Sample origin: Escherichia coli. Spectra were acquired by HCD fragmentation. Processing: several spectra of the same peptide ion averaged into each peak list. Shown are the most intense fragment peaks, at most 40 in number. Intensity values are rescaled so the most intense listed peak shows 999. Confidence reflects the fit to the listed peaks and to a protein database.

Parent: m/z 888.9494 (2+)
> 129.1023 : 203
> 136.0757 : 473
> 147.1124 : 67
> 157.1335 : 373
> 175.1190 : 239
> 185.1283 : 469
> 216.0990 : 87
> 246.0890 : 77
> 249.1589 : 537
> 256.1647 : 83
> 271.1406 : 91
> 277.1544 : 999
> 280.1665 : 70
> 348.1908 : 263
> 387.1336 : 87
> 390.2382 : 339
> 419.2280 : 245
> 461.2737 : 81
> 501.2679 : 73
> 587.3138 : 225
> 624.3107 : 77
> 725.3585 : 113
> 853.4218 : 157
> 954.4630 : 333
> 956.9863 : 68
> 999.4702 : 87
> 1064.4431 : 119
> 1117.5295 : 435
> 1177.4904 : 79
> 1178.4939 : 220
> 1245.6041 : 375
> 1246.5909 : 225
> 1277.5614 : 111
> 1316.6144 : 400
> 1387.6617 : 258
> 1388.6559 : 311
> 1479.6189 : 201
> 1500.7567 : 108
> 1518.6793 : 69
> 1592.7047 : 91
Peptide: IYLAAQYTQTYNATR
Assignment confidence: 99%
Alternative assignments: n/a
PTMs: none
Monoisotopic mass: 1775.8842 Da
Intensity explained: 74%
Cleavages seen: 10 of 14
Source protein: Outer membrane porin C (ompC, P06996)
Location: 253-267
Species: Escherichia coli
Matched peaks:
ion	m/z
b2	277.1544
a2	249.1589
imm. Y	136.0757
internal LA	185.1283
y9	1117.5295
y10	1245.6041
internal LA-CO	157.1335
b3	390.2382
y8	954.4630
y12 13C	1388.6559
internal YLA	348.1908
y12	1387.6617
internal YLAA	419.2280
y1	175.1190
y10 13C	1246.5909
y7	853.4218
y6	725.3585
y13	1500.7567
internal AAQ	271.1406
internal LAA	256.1647
b4	461.2737
y5	624.3107